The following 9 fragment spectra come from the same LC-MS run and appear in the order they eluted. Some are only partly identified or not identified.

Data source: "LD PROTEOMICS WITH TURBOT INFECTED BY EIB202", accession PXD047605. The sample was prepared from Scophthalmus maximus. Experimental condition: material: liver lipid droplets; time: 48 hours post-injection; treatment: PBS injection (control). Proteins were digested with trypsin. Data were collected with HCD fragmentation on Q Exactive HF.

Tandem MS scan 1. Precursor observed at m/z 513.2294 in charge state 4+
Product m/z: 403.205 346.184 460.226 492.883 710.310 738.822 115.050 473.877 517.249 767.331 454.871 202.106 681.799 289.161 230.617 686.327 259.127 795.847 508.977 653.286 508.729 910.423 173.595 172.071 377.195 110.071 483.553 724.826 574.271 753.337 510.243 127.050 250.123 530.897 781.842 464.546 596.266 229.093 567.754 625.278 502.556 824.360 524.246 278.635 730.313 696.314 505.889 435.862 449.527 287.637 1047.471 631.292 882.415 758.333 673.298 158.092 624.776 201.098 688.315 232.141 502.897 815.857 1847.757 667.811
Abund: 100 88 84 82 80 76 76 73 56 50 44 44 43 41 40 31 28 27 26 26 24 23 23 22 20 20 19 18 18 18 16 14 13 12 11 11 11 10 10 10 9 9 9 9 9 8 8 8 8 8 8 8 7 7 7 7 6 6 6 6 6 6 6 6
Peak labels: 232.141: y2 +GR, 289.161: y3 +G, 346.184: y4 +G, 173.595: y4²⁺, 403.205: y5 +G, 202.106: y5²⁺, 460.226: y6 +G, 230.617: y6²⁺, 517.249: y7 +G, 259.127: y7²⁺, 574.271: y8 +G, 287.637: y8²⁺, 631.292: y9 +G, 688.315: y10 +G, 377.195: b3 +YGR, 686.327: b6 +PPD, 910.423: b8 +SH, 1047.471: b9 +H, 524.246: b9²⁺, 567.754: b10²⁺ +S, 596.266: b11²⁺ +G, 624.776: b12²⁺ +G, 653.286: b13²⁺ +G, 435.862: b13³⁺, 681.799: b14²⁺ +G, 454.871: b14³⁺, 710.310: b15²⁺ +G, 473.877: b15³⁺, 738.822: b16²⁺ +G, 492.883: b16³⁺, 767.331: b17²⁺ +G, 795.847: b18²⁺ +G, 530.897: b18³⁺, 824.360: b19²⁺ +G, 158.092: y1-NH3, 673.298: b14-NH3²⁺, 730.313: b16-NH3²⁺, 758.333: b17-H2O²⁺, 882.415: a8, 508.729: parent-H2O⁴⁺, 508.977: parent-NH3⁴⁺, 115.050: internal GG, 172.071: internal GGG, 229.093: internal GGGG, 110.071: immonium H, 625.278: b12²⁺ M+1
Leading candidate: YGRPPDSHHSGGGGGGGGGGGGGR - firm, 99%
Order not shown by the fragments: Y1-R3, P4-D6, S7-H8, G23-R24

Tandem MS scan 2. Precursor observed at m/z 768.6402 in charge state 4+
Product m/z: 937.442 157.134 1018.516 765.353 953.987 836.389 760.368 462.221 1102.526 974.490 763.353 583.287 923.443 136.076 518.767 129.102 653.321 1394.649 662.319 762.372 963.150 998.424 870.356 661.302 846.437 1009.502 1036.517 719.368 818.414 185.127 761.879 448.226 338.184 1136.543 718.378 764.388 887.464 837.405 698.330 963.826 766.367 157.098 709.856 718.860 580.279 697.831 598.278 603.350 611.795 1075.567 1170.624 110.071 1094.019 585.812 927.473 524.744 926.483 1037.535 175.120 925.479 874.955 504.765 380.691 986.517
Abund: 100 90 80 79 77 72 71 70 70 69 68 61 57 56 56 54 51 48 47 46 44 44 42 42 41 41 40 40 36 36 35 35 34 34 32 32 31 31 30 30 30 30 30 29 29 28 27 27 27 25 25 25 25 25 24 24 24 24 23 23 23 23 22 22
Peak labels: 580.279: y5, 765.353: y7 +GQ, 836.389: y8 +A, 937.442: y9 +T, 1394.649: y13, 697.831: y13²⁺, 761.879: y14²⁺ +K, 818.414: y15²⁺ +L, 874.955: y16²⁺ +L, 925.479: y17²⁺ +T, 953.987: y18²⁺ +G, 963.150: y26³⁺, 185.127: b2 +AL, 661.302: b6, 760.368: b7 +V, 380.691: b7²⁺, 923.443: b8 +Y, 462.221: b8²⁺, 1036.517: b9 +L, 518.767: b9²⁺, 583.287: b10²⁺ +E, 611.795: b11²⁺ +G, 662.319: b12²⁺ +T, 718.860: b13²⁺ +L, 1018.516: b18²⁺, 129.102: y1-H2O, 653.321: b12-H2O²⁺, 709.856: b13-H2O²⁺, 1009.502: b18-H2O²⁺, 157.134: a2, 764.388: parent-NH3⁴⁺, 110.071: immonium H, 136.076: immonium Y, 698.330: y13²⁺ M+1, 719.368: b13²⁺ M+1
Leading candidate: ALSDHHVYLEGTLLKPNM[Oxidation]VTAGQAC[Carbamidomethyl]TTK - firm, 99%
Order not shown by the fragments: A1-L2, S3-H6, P16-M18, G22-Q23, A24-K28

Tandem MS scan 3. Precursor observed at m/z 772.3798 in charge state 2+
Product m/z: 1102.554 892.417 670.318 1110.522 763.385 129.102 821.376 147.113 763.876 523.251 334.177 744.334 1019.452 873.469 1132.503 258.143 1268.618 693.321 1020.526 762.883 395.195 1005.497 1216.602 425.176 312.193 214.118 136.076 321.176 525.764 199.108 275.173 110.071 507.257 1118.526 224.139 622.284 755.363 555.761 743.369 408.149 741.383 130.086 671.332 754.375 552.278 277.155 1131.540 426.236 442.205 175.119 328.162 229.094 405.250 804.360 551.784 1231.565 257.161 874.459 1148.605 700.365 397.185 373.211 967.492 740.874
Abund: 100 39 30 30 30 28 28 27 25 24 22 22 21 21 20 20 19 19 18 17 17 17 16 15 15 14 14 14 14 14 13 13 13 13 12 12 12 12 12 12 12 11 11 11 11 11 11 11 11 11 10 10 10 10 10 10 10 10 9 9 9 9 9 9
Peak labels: 147.113: y1 +K, 321.176: y3 +SS, 507.257: y4 +W, 622.284: y5 +D, 693.321: y6 +A, 821.376: y7 +Q, 892.417: y8 +A, 1005.497: y9 +L, 1102.554: y10 +P, 551.784: y10²⁺, 1216.602: y11 +N, 214.118: b3 +GGV, 328.162: b4 +N, 442.205: b5 +N, 129.102: y1-H2O, 130.086: y1-NH3, 804.360: y7-NH3, 425.176: b5-NH3, 763.876: parent-NH3²⁺
Leading candidate: GGVNNPLAQADWSSK - firm, 99%
Order not shown by the fragments: G1-V3

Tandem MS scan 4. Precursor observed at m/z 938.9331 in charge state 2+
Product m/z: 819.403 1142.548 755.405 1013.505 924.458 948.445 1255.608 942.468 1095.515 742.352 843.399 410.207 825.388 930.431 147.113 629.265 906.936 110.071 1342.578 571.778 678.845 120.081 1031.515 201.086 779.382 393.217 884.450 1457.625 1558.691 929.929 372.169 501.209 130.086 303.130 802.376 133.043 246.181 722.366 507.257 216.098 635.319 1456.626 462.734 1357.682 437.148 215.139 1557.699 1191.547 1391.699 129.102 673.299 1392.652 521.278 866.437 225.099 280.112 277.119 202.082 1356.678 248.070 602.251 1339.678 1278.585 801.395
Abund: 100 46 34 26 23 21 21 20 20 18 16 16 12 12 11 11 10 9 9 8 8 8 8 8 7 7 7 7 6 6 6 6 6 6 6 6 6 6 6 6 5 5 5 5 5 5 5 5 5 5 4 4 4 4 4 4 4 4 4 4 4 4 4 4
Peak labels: 147.113: y1 +K, 246.181: y2 +V, 1391.699: y12, 225.099: b2 +HS, 602.251: b10²⁺, 129.102: y1-H2O, 130.086: y1-NH3, 906.936: parent-CH4SO²⁺, 929.929: parent-H2O²⁺, 930.431: parent-NH3²⁺, 110.071: immonium H, 120.081: immonium F, 133.043: immonium C(cam)
Leading candidate: HSM[Oxidation]NPFC[Carbamidomethyl]EIAVEEAVK - good, 90%
Order not shown by the fragments: H1-S2, M3-N4, P5-A10, V11-A14
Probable co-eluting peptide: AYHEQLTVAEITNSC[Carbamidomethyl]FEPSNQM[Oxidation]VK, 3+, precursor 938.10. Ions: 372.169: b3, 393.217: y3, 501.209: b4, 521.278: y4, 629.265: b5, 635.319: y5, 742.352: b6, 819.403: y7, 843.399: b7, 942.468: b8, 948.445: y8, 1013.505: b9, 1095.515: y9, 1142.548: b10, 1342.578: y11, 1356.678: b12, 1456.626: y12

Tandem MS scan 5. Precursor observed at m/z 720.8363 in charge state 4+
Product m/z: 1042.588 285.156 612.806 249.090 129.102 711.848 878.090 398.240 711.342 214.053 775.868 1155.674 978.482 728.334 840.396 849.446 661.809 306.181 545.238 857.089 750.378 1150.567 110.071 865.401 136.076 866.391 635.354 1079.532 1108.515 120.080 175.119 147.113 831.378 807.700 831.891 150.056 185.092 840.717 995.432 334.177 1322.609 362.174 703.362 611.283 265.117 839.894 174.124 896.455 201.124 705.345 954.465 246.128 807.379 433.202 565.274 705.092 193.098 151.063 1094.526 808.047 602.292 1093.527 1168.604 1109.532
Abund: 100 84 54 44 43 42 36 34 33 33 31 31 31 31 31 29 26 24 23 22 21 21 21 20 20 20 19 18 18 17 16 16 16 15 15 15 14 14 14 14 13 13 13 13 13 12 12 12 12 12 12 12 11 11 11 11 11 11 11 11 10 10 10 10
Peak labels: 175.119: y1 +R, 565.274: y4 +ENF, 728.334: y5 +Y, 865.401: y6 +H, 433.202: y6²⁺, 978.482: y7 +L, 611.283: y9²⁺ +QD, 1322.609: y10 +T, 661.809: y10²⁺, 711.342: y11²⁺ +V, 775.868: y12²⁺ +E, 839.894: y13²⁺ +Q, 807.379: y19³⁺, 840.396: y20³⁺ +V, 878.090: y21³⁺ +L, 249.090: b2 +TM[Oxidation], 362.174: b3 +L, 545.238: b9²⁺, 831.378: y13-NH3²⁺, 185.092: b2-CH4SO, 635.354: b6-CH4SO, 334.177: a3, 110.071: immonium H, 120.080: immonium F, 136.076: immonium Y, 711.848: y11²⁺ M+1
Leading candidate: TM[Oxidation]LVTHM[Oxidation]QDLQEVTQDLHYENFR - firm, 99%
Order not shown by the fragments: T1-M2, T5-D9, Q15-D16, E20-F22

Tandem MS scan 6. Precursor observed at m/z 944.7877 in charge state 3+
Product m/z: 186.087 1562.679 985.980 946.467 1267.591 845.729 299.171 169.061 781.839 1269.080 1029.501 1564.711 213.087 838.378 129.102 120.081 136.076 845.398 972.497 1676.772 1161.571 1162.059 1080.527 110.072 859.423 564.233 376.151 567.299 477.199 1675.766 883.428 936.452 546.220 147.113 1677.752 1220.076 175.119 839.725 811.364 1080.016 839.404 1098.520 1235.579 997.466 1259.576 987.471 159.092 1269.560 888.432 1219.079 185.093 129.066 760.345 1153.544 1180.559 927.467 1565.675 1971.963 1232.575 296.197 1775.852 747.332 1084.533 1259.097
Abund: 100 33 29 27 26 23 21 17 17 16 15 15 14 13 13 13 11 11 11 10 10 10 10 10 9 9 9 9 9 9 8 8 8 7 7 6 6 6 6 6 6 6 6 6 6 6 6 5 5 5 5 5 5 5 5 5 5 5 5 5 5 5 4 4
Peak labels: 147.113: y1 +K, 567.299: y4 +FC[Carbamidomethyl]L, 811.364: y6 +ED, 997.466: y8 +SV, 1098.520: y9 +T, 1235.579: y10 +H, 1562.679: y13 +PDD, 781.839: y13²⁺, 1675.766: y14 +L, 838.378: y14²⁺, 985.980: y17²⁺ +PVV, 1029.501: y18²⁺ +S, 1080.016: y19²⁺ +T, 1161.571: y20²⁺ +Y, 1219.079: y21²⁺ +D, 1267.591: y22²⁺ +P, 845.398: y22³⁺, 186.087: b2 +GQ, 299.171: b3 +L, 129.102: y1-H2O, 1259.097: y22-NH3²⁺, 169.061: b2-NH3, 859.423: b16-NH3²⁺, 185.093: internal SP, 213.087: internal PD, 296.197: internal PVV, 376.151: internal PDY, 477.199: internal PDYT, 564.233: internal PDYTS, 110.072: immonium H, 120.081: immonium F, 136.076: immonium Y, 845.729: y22³⁺ M+1, 1080.527: y19²⁺ M+1, 1676.772: y14 M+1
Leading candidate: GQLPDYTSPVVLPDDHTSVEDFC[Carbamidomethyl]LK - firm, 99%
Order not shown by the fragments: G1-Q2, P9-V11, P13-D15, S18-V19, E20-D21, F22-L24

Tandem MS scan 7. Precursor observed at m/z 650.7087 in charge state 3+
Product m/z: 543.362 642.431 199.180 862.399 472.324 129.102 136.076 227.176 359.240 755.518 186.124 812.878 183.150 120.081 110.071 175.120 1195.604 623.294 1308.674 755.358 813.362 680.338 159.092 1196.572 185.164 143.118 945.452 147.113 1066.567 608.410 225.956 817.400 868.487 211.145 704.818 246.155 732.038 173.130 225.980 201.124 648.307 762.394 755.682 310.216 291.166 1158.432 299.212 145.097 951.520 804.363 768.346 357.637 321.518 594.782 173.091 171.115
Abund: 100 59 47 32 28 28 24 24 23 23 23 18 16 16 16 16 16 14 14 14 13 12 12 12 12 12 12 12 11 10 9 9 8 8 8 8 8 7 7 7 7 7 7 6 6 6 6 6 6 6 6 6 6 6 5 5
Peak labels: 175.120: y1 +R, 246.155: y2 +A, 359.240: y3 +I, 472.324: y4 +I, 543.362: y5 +A, 642.431: y6 +V, 755.518: y7 +L, 186.124: b2 +GK, 299.212: b3 +L, 608.410: b6 +PIV, 951.520: b9 +NDN, 1066.567: b10 +D, 1195.604: b11 +E, 1308.674: b12 +L, 143.118: internal VA-CO, 171.115: internal VA, 183.150: internal LP-CO, 211.145: internal LP
Leading candidate: GKLPIVNDNDELVAIIAR - firm, 99%
Order not shown by the fragments: G1-K2, P4-V6, N7-N9
Probable co-eluting peptide: IIVDTYGGWGAHGGGAFSGK, 3+, precursor 650.65. Ions: 147.113: y1, 227.176: b2, 291.166: y3, 680.338: y8, 817.400: y9, 945.452: y11

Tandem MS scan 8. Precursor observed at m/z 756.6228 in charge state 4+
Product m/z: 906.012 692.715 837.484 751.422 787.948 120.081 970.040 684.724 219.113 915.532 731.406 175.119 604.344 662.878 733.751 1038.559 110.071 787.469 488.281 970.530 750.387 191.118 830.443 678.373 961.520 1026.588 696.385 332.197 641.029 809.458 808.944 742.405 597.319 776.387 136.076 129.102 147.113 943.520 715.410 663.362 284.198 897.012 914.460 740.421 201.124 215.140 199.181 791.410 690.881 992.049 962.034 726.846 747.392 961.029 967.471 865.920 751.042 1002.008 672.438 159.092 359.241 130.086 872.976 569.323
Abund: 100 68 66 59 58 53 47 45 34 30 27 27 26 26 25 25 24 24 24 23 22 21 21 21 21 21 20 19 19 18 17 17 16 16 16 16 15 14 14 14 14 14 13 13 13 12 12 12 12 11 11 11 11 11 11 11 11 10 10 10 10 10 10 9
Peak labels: 175.119: y1 +R, 359.241: y3 +AL, 488.281: y4 +E, 715.410: y6 +QV, 830.443: y7 +D, 943.520: y8 +L, 284.198: b3 +LGL, 967.471: b19²⁺, 110.071: immonium H, 120.081: immonium F
Leading candidate: LGLLGFLSTGDEHMSGNFGM[Oxidation]LDQVEALR - fair, 70%; or LGLLGFLSTGDEHM[Oxidation]SGNFGMLDQVEALR - speculative, 15%
These differ only in where the modification sits.

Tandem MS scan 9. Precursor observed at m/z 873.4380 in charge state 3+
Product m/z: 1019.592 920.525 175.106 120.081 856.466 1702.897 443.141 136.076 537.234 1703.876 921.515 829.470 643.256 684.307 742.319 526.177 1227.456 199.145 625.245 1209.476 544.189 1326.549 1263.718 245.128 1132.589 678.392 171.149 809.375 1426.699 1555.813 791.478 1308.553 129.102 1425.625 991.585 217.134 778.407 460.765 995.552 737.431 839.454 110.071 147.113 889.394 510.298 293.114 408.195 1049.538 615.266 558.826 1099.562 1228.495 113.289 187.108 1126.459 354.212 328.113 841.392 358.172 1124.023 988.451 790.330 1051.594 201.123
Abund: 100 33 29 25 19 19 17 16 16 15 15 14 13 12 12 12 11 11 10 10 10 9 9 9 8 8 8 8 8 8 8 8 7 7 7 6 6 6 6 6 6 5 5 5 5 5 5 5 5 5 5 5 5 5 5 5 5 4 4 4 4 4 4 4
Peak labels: 175.106: y2 +VG, 354.212: b4, 678.392: b7 +PLN, 791.478: b8 +L, 920.525: b9 +E, 460.765: b9²⁺, 1019.592: b10 +V, 510.298: b10²⁺, 558.826: b11²⁺ +P, 1263.718: b12 +F, 1555.813: b14 +YE, 778.407: b14²⁺, 1702.897: b15 +F, 217.134: b5-H2O²⁺, 171.149: internal VV-CO, 199.145: internal VV, 201.123: internal TV, 245.128: internal PF, 293.114: internal YE, 328.113: internal PDD, 408.195: internal PFY, 443.141: internal PDDD, 537.234: internal PFYE, 544.189: internal PDDDT, 643.256: internal PDDDTV, 684.307: internal PFYEF, 120.081: immonium F, 136.076: immonium Y
Leading candidate: KGPAPLNLEVPFYEFPDDDTVVVG - good, 90%
Protein match: Cytochrome b-c1 complex subunit Rieske, mitochondrial (F2P81_004920, A0A2U9BDP9)
Taxon: Scophthalmus maximus
Order not shown by the fragments: K1-A4, P5-N7, Y13-E14, P16-V22, V23-G24